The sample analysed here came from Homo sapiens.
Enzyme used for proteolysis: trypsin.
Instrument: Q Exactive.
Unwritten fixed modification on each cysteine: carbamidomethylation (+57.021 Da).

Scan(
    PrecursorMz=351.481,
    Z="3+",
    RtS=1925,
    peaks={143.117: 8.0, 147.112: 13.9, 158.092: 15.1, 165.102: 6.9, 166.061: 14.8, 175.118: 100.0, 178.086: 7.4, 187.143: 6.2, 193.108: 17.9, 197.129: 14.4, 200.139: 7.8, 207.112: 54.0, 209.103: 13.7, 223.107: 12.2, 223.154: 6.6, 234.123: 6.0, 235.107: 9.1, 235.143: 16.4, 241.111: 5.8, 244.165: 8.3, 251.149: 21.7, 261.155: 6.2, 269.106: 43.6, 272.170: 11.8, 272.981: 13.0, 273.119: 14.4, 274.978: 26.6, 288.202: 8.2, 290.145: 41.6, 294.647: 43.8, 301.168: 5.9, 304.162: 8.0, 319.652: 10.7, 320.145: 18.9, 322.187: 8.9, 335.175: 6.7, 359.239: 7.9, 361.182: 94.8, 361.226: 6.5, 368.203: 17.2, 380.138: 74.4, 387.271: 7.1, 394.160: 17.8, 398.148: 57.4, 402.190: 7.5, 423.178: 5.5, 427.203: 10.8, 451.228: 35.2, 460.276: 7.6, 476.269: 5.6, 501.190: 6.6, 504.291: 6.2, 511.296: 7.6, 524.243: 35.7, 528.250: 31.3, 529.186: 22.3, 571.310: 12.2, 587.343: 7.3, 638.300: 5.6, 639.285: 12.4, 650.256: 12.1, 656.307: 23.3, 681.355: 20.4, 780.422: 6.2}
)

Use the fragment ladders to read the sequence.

Taking the precursor at m/z 351.481 with its charge of 3+, we get a neutral mass of 1051.421 Da.

We read the y series from the C-terminus, starting from water plus a proton (19.018):
y1 175.118: +156.100 = R
y2 290.145: +115.027 = D
y3 361.182: +71.037 = A
y4 524.243: +163.061 = Y
Interval from the last y ion to the full peptide (MH+): 528.19 = a gap (residues unknown)

b-ion series, N-terminus onward, starting at 1.007 (a proton):
b2 269.106: +268.099 = a gap that could be H + M
b3 398.148: +129.042 = E
b4 529.186: +131.038 = M

What the steps support is [gap 268.099]EMYADR; they leave the rest open.

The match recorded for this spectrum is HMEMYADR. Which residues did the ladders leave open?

268.099: HM, 268.099 by calculation
Peptide mass: 1051.422 Da (calculated).

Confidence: firm, 99%
Fragment annotation: 158.09 (y1-NH3); 175.12 (y1); 207.11 (int. YA-CO); 235.11 (int. YA); 241.11 (a2); 269.11 (b2); 273.12 (y2-NH3); 290.15 (y2); 361.18 (y3); 380.14 (b3-H2O); 398.15 (b3); 501.19 (a4); 524.24 (y4); 529.19 (b4)